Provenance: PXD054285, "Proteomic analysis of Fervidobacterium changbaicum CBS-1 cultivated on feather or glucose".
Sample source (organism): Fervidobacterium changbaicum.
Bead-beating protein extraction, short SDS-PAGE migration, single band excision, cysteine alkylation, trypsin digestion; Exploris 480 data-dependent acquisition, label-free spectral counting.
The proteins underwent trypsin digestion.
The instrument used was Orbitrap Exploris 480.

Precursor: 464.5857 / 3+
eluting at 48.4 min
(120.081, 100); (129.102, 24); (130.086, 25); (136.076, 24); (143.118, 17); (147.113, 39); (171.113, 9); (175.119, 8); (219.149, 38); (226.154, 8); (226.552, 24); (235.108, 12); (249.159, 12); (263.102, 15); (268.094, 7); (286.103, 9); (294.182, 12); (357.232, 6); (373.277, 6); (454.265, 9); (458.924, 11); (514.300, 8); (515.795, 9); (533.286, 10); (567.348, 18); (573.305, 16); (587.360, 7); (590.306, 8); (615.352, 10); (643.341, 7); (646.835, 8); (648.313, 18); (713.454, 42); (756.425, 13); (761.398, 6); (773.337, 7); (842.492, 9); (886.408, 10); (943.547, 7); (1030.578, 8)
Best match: VFDSTEPKDLIK 0.99
Mods: none
Molecular formula: C63H102N14O21
Monoisotopic mass: 1390.7344 Da
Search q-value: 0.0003
Protein match: RNA polymerase sigma factor (rpoD, A0ABX5QTD6)
Residues: 87-98
Protein's organism: Fervidobacterium changbaicum
Specificity: one end was not made by the enzyme
Fragment ions:
| m/z | ion |
|---|---|
| 147.113 | y(1) |
| 373.277 | y(3) |
| 713.454 | y(6) |
| 357.232 | y(6)^2 |
| 842.492 | y(7) |
| 943.547 | y(8) |
| 1030.578 | y(9) |
| 515.795 | y(9)^2 |
| 573.305 | y(10)^2 |
| 646.835 | y(11)^2 |
| 129.102 | y(1)-H2O |
| 130.086 | y(1)-NH3 |
| 219.149 | a(2) |
| 226.154 | int(PK) |
| 235.108 | int(FD-CO) |
| 263.102 | int(FD) |
| 454.265 | int(PKDL) |
| 567.348 | int(PKDLI) |
| 120.081 | imm(F) |